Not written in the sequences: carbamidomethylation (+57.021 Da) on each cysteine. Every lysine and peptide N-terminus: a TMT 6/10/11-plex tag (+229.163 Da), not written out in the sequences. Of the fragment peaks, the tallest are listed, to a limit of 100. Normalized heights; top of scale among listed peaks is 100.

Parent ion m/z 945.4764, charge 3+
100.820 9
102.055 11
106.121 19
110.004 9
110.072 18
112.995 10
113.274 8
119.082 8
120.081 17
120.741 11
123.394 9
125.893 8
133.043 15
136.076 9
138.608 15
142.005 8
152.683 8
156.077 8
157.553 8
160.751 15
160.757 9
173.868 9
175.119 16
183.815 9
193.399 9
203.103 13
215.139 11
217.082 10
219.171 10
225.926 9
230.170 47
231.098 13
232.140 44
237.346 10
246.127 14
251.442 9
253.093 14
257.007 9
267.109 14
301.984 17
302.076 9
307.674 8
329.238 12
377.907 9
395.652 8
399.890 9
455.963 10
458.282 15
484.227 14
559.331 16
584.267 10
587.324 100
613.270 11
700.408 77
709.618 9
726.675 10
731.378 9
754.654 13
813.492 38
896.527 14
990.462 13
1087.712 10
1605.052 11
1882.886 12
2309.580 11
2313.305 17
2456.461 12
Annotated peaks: {"175.119": "y_1 +R", "232.140": "y_2 +G", "484.227": "y_4 +HD", "613.270": "y_5 +E", "990.462": "y_8 +YLT", "329.238": "b_1 +V", "458.282": "b_2 +E", "587.324": "b_3 +E", "700.408": "b_4 +L", "813.492": "b_5 +I", "896.527": "b_6-H2O", "559.331": "a_3", "102.055": "imm E", "110.072": "imm H", "133.043": "imm C(cam)", "136.076": "imm Y", "230.170": "cleaved tag"}
Sequence: VEELITEQCLADTLYLTEHDGR (0.90)
Modified residues: only the fixed ones
Molecular formula: C119[13C]4H197N30[15N]O43S
Precursor mass error: +2.4 ppm
Share of listed intensity explained: 47%
Cleavages seen: 10 of 21
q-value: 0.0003
Protein: Set1/Ash2 histone methyltransferase complex subunit ASH2 (ash2, Q94545)
Location: 527-548

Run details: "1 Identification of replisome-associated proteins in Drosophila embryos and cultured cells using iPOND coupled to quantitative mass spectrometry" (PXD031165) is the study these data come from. The sample was prepared from Drosophila melanogaster. The digesting enzyme was trypsin. Peptide fragmentation: HCD.